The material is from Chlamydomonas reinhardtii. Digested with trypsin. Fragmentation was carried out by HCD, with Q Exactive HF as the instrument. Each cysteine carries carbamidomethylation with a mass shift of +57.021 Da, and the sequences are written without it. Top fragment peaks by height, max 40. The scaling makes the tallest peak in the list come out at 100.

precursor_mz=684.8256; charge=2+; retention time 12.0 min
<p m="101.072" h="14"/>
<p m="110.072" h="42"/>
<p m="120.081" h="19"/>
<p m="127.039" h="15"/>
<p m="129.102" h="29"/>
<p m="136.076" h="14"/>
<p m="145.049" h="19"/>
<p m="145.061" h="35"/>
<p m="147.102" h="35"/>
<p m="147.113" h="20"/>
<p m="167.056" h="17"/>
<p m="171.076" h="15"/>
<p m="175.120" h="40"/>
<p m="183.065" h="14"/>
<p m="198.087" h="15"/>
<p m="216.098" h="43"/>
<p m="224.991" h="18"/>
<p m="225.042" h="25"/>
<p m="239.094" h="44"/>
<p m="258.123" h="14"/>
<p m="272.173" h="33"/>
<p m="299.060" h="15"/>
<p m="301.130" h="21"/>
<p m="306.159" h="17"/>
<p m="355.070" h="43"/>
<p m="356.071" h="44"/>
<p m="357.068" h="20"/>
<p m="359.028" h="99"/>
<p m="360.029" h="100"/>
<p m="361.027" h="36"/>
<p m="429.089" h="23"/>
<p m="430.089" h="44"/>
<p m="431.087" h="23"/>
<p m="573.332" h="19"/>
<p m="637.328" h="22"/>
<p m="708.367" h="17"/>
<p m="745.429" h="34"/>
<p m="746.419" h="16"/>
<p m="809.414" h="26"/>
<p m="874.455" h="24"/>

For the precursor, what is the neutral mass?
1367.637 Da, from (m/z − 1.00728) × 2.

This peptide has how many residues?
Its length is 13 residues.

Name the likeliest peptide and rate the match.
SGANTETATTLM(ox)R 0.99

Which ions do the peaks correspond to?
145.061: b2 | 175.120: y1 | 198.087: b3-H2O | 216.098: b3 | 573.332: y5-CH4SO | 637.328: y5 | 708.367: y6 | 809.414: y7 | 874.455: y8-CH4SO

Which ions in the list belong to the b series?
b2 and b3.